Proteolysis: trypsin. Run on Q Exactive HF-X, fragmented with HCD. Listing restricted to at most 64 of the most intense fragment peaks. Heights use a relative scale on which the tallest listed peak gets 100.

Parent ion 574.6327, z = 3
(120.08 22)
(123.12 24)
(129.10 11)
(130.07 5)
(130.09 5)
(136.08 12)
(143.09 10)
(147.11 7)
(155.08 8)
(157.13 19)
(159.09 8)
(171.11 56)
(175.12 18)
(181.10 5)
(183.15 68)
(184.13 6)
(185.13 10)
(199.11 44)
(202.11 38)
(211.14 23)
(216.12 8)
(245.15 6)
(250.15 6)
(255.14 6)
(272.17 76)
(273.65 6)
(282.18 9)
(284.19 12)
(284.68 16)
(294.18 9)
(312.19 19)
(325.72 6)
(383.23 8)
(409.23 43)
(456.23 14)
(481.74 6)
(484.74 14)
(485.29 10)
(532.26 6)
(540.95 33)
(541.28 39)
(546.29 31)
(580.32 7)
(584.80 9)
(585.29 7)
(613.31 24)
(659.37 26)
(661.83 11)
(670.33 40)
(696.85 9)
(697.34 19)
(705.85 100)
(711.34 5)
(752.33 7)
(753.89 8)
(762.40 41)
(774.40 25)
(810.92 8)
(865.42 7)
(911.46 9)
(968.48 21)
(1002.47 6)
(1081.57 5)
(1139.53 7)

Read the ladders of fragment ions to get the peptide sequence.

The uncharged mass of the precursor at m/z 574.6327 (3+) is 1720.876 Da.

The y ladder begins at 19.018 (water plus a proton) and is read from the C-terminus:
y1 175.12: +156.10 = R
y2 272.17: +97.05 = P
y3 409.23: +137.06 = H
y4 546.29: +137.06 = H
y5 659.37: +113.08 = L/I
y6 774.40: +115.03 = D
y7 911.46: +137.06 = H
y8 968.48: +57.02 = G
y9 1081.57: +113.09 = L/I
Taking the last y ion from MH+ leaves 640.31 = an unassigned stretch

Reading from the N-terminal end, the b series starts at a proton (1.007):
b2 199.11: +198.10 = maybe P + T; order not shown
b3 312.19: +113.08 = L/I
b4 383.23: +71.04 = A

Given the precursor mass, the b ion at 383.23 and the y ion at 1081.57 break bonds that are 258.09 apart: a gap consistent with E + E

The steps fix [gap 198.10]LA[gap 258.09]LGHDLHHPR, where a mass stands for residues that they leave open. L stands for leucine or isoleucine, which have the same mass.

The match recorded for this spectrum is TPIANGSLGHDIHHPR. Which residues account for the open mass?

The gap of 198.10 is TP, calculated 198.100.
The gap of 258.09 is NGS, calculated 258.096.
The whole peptide comes to 1720.876 Da, against 1720.876 measured.

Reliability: secure, 99%
Explained peaks:
157.13,internal-IA-28
171.11,a2
175.12,y1
181.10,b2-18
183.15,internal-PI-28
185.13,internal-IA
199.11,b2
211.14,internal-PI
255.14,y2-17
272.17,y2
273.65,y4^2
282.18,internal-PIA
294.18,b3-18
312.19,b3
383.23,b4
409.23,y3
456.23,y7^2
484.74,y8^2
532.26,b11^2
540.95,y15^3
541.28,y9^2
546.29,y4
584.80,y10^2
613.31,y11^2
659.37,y5
661.83,y12-17^2
670.33,y12^2
696.85,y13-18^2
697.34,y13-17^2
705.85,y13^2
753.89,y14-17^2
762.40,y14^2
774.40,y6
810.92,y15^2
911.46,y7
968.48,y8
1081.57,y9